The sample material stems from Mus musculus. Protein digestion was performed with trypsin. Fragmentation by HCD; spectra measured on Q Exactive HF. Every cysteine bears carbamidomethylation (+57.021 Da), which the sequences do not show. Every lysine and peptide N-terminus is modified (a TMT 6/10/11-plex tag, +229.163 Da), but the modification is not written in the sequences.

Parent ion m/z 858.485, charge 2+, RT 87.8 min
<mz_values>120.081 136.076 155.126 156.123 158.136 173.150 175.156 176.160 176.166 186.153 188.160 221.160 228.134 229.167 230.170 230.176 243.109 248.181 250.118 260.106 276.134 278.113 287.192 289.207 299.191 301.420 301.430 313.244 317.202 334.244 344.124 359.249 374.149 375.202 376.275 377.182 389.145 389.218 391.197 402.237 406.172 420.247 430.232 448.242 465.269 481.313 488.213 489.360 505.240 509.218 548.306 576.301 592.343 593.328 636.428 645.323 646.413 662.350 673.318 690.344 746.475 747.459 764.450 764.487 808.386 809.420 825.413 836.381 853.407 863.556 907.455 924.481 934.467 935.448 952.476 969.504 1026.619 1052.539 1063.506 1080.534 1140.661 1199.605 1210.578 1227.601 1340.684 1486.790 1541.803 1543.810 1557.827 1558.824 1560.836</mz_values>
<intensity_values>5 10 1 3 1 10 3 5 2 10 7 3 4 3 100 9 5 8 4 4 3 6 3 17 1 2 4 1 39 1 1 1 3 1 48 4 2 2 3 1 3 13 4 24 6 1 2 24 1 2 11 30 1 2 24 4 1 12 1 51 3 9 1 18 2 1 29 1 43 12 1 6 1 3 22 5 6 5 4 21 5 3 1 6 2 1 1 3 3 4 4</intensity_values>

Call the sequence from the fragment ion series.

Precursor neutral mass is 1714.955 Da (m/z 858.485, charge state 2+).

The y ions, taken from the C-terminus, build up from water plus a proton (19.018):
y1 376.275: +357.257 = K(+229.16)
y2 489.360: +113.085 = L/I
y3 636.428: +147.068 = F
y4 764.487: +128.059 = Q
y5 863.556: +99.069 = V
y6 1026.619: +163.063 = Y
y7 1140.661: +114.042 = N
From the last y ion to the whole peptide (MH+): 575.30 = unidentified residues

With a proton (1.007) as the starting point, the b ladder from the N-terminus reads:
b1 317.202: +316.195 = S with the terminal +229.16
b2 448.242: +131.040 = M
b3 576.301: +128.059 = Q
b4 690.344: +114.043 = N
b5 853.407: +163.063 = Y
b6 952.476: +99.069 = V
b7 1080.534: +128.058 = Q
b8 1227.601: +147.067 = F
b9 1340.684: +113.083 = L/I
How far from the last b ion to MH+ minus water? 357.27 = K(+229.16)

The matching peptide is SMQNYVQFLK; 1714.948 Da is its calculated mass. Caveat: nothing in these steps tells L from I.

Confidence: 0.99
Fragment ions: 376.275 = y1; 489.360 = y2; 636.428 = y3; 764.487 = y4; 863.556 = y5; 1026.619 = y6; 1140.661 = y7; 317.202 = b1; 448.242 = b2; 576.301 = b3; 690.344 = b4; 853.407 = b5; 952.476 = b6; 1080.534 = b7; 1227.601 = b8; 1340.684 = b9; 359.249 = y1-NH3; 746.475 = y4-H2O; 747.459 = y4-NH3; 430.232 = b2-H2O; 673.318 = b4-NH3; 836.381 = b5-NH3; 934.467 = b6-H2O; 935.448 = b6-NH3; 1063.506 = b7-NH3; 1210.578 = b8-NH3; 289.207 = a1; 420.247 = a2; 548.306 = a3; 662.350 = a4; 825.413 = a5; 924.481 = a6; 1052.539 = a7; 1199.605 = a8; 228.134 = int VQ; 243.109 = int QN; 250.118 = int NY-CO; 260.106 = int MQ; 276.134 = int QF; 278.113 = int NY; 374.149 = int MQN; 375.202 = int VQF; 377.182 = int NYV; 389.218 = int QFL; 391.197 = int YVQ; 406.172 = int QNY; 505.240 = int QNYV; 120.081 = Imm-F; 136.076 = Imm-Y; 230.170 = intact tag